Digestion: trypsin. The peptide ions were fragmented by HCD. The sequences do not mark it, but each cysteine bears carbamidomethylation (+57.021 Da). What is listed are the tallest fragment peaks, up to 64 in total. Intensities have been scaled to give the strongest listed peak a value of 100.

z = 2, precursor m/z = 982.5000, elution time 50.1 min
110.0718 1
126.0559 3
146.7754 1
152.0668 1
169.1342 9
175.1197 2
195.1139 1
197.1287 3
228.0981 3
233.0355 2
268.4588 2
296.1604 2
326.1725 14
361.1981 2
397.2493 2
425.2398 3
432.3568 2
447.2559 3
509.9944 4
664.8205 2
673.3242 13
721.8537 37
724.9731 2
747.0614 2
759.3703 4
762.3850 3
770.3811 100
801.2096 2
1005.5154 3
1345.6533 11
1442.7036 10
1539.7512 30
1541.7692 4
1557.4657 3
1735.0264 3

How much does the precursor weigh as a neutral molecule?
Neutral mass = 2 × (m/z − 1.00728) = 1962.985 Da.

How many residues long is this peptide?
Residues: 16.

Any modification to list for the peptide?
No, none.

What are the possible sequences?
IDPVPPPNEFVFNHWR, 0.99

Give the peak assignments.
y12 2+ at 770.3811, y11 2+ at 721.8537, y12 at 1539.7512, b3 at 326.1725, y10 2+ at 673.3242, y10 at 1345.6533, y11 at 1442.7036, internal PV-CO at 169.1342, y5 at 759.3703, internal PV at 197.1287, b4 at 425.2398, y7 at 1005.5154, y10-NH3 2+ at 664.8205, y2 at 361.1981, y1 at 175.1197, internal PP at 195.1139, immonium H at 110.0718

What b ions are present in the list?
b3 and b4.

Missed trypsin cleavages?
No missed cleavages.